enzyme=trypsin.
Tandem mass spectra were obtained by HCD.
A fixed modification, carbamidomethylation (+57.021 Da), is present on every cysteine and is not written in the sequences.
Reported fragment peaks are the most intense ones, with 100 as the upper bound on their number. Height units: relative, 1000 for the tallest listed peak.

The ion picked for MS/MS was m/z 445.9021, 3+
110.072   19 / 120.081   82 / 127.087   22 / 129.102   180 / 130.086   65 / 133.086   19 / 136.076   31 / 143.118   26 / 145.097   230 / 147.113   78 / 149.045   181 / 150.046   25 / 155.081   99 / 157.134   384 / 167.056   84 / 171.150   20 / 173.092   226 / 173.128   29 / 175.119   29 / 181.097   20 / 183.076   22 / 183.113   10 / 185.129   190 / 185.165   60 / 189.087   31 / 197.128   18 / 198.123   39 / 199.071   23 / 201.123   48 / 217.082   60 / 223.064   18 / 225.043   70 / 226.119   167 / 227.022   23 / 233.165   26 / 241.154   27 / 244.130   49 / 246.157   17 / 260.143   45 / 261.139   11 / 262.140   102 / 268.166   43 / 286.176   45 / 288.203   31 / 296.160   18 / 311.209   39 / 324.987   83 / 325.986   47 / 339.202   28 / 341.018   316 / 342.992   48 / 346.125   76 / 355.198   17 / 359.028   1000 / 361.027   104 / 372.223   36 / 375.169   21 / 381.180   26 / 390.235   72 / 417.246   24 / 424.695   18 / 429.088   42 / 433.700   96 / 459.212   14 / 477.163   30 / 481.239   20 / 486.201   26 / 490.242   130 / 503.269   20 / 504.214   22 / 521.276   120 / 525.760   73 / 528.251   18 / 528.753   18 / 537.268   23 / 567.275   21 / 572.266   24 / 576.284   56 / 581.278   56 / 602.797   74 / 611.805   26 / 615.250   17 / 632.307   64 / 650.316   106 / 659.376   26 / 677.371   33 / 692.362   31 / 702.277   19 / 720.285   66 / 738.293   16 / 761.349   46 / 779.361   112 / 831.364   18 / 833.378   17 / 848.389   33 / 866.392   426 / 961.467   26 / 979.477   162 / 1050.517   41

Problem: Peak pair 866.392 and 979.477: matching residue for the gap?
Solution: The interval measures 113.085 and matches leucine or isoleucine (L/I), residue mass 113.084.

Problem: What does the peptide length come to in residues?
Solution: The peptide is 12 residues long.

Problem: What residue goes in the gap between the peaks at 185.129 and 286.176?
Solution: A residue mass of 101.048, that of threonine (T), matches the observed gap of 101.047.

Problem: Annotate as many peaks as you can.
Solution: 147.113 y1 +K; 262.140 y2 +D; 390.235 y3 +K; 521.276 y4 +M; 261.139 y4^2; 650.316 y5 +E; 779.361 y6 +E; 866.392 y7 +S; 433.700 y7^2; 979.477 y8 +L; 490.242 y8^2; 1050.517 y9 +A; 525.760 y9^2; 576.284 y10^2 +T; 611.805 y11^2 +A; 185.129 b2 +LA; 286.176 b3 +T; 129.102 y1-H2O; 130.086 y1-NH3; 244.130 y2-H2O; 372.223 y3-H2O; 503.269 y4-H2O; 632.307 y5-H2O; 761.349 y6-H2O; 381.180 y6-H2O^2; 848.389 y7-H2O; 424.695 y7-H2O^2; 961.467 y8-H2O; 481.239 y8-H2O^2; 567.275 y10-H2O^2; 602.797 y11-H2O^2; 268.166 b3-H2O; 339.202 b4-H2O; 157.134 a2; 346.125 int. SEE; 375.169 int. MKD; 459.212 int. LSEE; 477.163 int. SEEM; 504.214 int. EMKD

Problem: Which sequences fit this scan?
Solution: LATALSEEMKDK
Estimated confidence: high
Alternatives: none close

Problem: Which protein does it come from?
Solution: 1-acylglycerol-3-phosphate O-acyltransferase PNPLA3 (PNPLA3, Q9NST1), residues 324 to 335.

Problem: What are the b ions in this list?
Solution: b2 and b3.

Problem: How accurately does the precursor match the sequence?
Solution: Referenced to the computed m/z of 445.8990, the error is +7.0 ppm.

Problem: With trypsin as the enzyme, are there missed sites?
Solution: Yes; the enzyme missed 1, after K10.